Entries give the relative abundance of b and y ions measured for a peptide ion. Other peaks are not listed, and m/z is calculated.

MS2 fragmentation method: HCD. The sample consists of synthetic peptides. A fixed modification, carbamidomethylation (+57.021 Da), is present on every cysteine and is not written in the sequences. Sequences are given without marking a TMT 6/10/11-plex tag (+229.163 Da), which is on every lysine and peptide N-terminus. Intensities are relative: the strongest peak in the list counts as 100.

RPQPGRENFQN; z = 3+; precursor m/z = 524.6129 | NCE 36
133.061 / 100.0 y1, 193.639 / 44.0 b1²⁺, 242.166 / 12.0 b2²⁺, 261.119 / 16.0 y2, 306.195 / 48.0 b3²⁺, 354.721 / 8.0 b4²⁺,
386.271 / 24.0 b1, 461.283 / 20.0 b6²⁺, 483.324 / 72.0 b2, 525.804 / 40.0 b7²⁺, 582.825 / 16.0 b8²⁺, 656.360 / 56.0 b9²⁺,
720.389 / 32.0 b10²⁺, 864.396 / 8.0 y7, 961.449 / 44.0 y8, 1186.560 / 20.0 y10

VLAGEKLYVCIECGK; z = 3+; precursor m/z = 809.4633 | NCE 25
329.239 / 43.8 b1, 376.276 / 12.5 y1, 433.297 / 25.0 y2, 442.323 / 18.8 b2, 498.246 / 12.5 y6²⁺, 513.360 / 18.8 b3,
528.845 / 25.0 b6²⁺, 585.387 / 43.8 b7²⁺, 593.328 / 43.8 y3, 666.918 / 81.2 b8²⁺, 699.424 / 18.8 b5, 716.452 / 100.0 b9²⁺,
722.370 / 56.2 y4, 796.468 / 50.0 b10²⁺, 835.455 / 25.0 y5, 853.010 / 62.5 b11²⁺, 864.483 / 37.5 y10²⁺, 917.531 / 68.8 b12²⁺,
929.004 / 6.2 y11²⁺, 957.515 / 31.2 y12²⁺, 993.034 / 31.2 y13²⁺, 995.485 / 56.2 y6, 997.546 / 31.2 b13²⁺, 1026.057 / 6.2 b14²⁺,
1049.576 / 75.0 y14²⁺, 1094.554 / 31.2 y7, 1257.617 / 18.8 y8

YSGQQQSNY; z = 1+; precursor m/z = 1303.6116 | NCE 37
296.124 / 2.0 y2, 393.234 / 76.0 b1, 480.266 / 51.0 b2, 537.287 / 53.0 b3, 665.346 / 100.0 b4, 793.404 / 80.0 b5,
921.463 / 45.0 b6, 1008.495 / 16.0 b7, 1122.538 / 13.0 b8

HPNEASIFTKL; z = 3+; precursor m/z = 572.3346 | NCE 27
354.187 / 30.0 b4²⁺, 367.229 / 20.0 b1, 369.242 / 10.0 y4²⁺, 389.706 / 60.0 b5²⁺, 433.222 / 90.0 b6²⁺, 489.360 / 40.0 y2,
489.764 / 20.0 b7²⁺, 563.298 / 20.0 b8²⁺, 590.407 / 80.0 y3, 737.476 / 100.0 y4, 778.405 / 10.0 b5, 850.560 / 10.0 y5,
865.437 / 30.0 b6, 937.592 / 10.0 y6, 978.521 / 20.0 b7

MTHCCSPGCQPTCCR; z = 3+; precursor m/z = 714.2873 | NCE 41
175.119 / 14.0 y1, 300.162 / 19.0 b3²⁺, 361.211 / 21.0 b1, 380.178 / 32.0 b4²⁺, 460.193 / 13.0 b5²⁺, 462.258 / 53.0 b2,
495.180 / 15.0 y3, 503.709 / 10.0 b6²⁺, 596.228 / 17.0 y4, 599.317 / 70.0 b3, 693.281 / 100.0 y5, 759.348 / 26.0 b4,
821.339 / 16.0 y6, 919.379 / 19.0 b5, 981.370 / 18.0 y7, 1006.411 / 14.0 b6, 1038.391 / 33.0 y8, 1135.444 / 69.0 y9,
1222.476 / 15.0 y10

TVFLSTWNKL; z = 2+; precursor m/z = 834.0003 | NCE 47
331.218 / 100.0 b1, 430.286 / 71.0 b2, 489.360 / 22.0 y2, 577.355 / 66.0 b3, 603.403 / 11.0 y3, 690.439 / 26.0 b4,
777.471 / 19.0 b5, 789.482 / 5.0 y4, 878.518 / 4.0 b6

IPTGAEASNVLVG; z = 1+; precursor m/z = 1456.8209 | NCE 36
343.254 / 100.0 b1, 440.307 / 5.0 b2, 541.355 / 9.0 b3, 598.376 / 10.0 b4, 669.413 / 14.0 b5, 798.456 / 31.0 b6,
869.493 / 15.0 b7, 956.525 / 12.0 b8, 1070.568 / 39.0 b9, 1169.636 / 12.0 b10, 1282.720 / 7.0 b11

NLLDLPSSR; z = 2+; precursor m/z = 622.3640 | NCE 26
175.119 / 7.0 y1, 344.213 / 6.0 b1, 446.236 / 5.0 y4, 457.297 / 6.0 b2, 559.320 / 100.0 y5, 570.381 / 4.0 b3,
674.347 / 4.0 y6, 685.408 / 92.0 b4, 787.431 / 4.0 y7, 798.492 / 11.0 b5, 900.515 / 3.0 y8, 982.577 / 1.0 b7,
1069.609 / 2.0 b8

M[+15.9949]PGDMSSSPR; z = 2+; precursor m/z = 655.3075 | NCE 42
175.119 / 27.0 y1, 272.172 / 25.0 y2, 359.204 / 8.0 y3, 377.206 / 24.0 b1, 446.236 / 10.0 y4, 467.208 / 7.0 y9²⁺,
533.268 / 10.0 y5, 664.308 / 100.0 y6, 779.335 / 5.0 y7, 836.357 / 10.0 y8, 933.409 / 94.0 y9

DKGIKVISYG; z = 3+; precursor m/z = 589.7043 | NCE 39
239.103 / 62.2 y2, 326.135 / 17.8 y3, 345.197 / 100.0 b1, 351.731 / 28.9 b2²⁺, 380.242 / 31.1 b3²⁺, 436.784 / 42.2 b4²⁺,
439.219 / 2.2 y4, 615.413 / 42.2 b5²⁺, 664.947 / 35.6 b6²⁺, 702.455 / 4.4 b2, 711.958 / 35.6 y9²⁺, 721.489 / 15.6 b7²⁺,
759.477 / 11.1 b3, 765.005 / 13.3 b8²⁺, 872.561 / 8.9 b4, 895.545 / 11.1 y6, 1008.629 / 2.2 y7, 1065.651 / 6.7 y8

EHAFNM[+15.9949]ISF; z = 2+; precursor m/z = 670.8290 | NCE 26
166.086 / 1.0 y1, 253.118 / 5.0 y2, 359.213 / 1.0 b1, 366.202 / 1.0 y3, 414.714 / 20.0 b5²⁺, 488.231 / 100.0 b6²⁺,
496.272 / 4.0 b2, 544.773 / 29.0 b7²⁺, 567.309 / 5.0 b3, 588.289 / 24.0 b8²⁺, 627.281 / 1.0 y5, 714.377 / 8.0 b4,
828.420 / 8.0 b5, 975.456 / 7.0 b6, 1088.540 / 3.0 b7

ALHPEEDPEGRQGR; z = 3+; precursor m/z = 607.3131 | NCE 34
175.119 / 3.0 y1, 287.164 / 8.0 y5²⁺, 301.207 / 3.0 b1, 389.226 / 2.0 b5²⁺, 400.212 / 100.0 y7²⁺, 414.291 / 6.0 b2,
457.726 / 3.0 y8²⁺, 511.261 / 4.0 b7²⁺, 522.247 / 4.0 y9²⁺, 551.350 / 15.0 b3, 635.295 / 4.0 y11²⁺, 777.446 / 1.0 b5,
799.417 / 3.0 y7, 823.410 / 1.0 b13²⁺, 906.488 / 1.0 b6, 1021.515 / 17.0 b7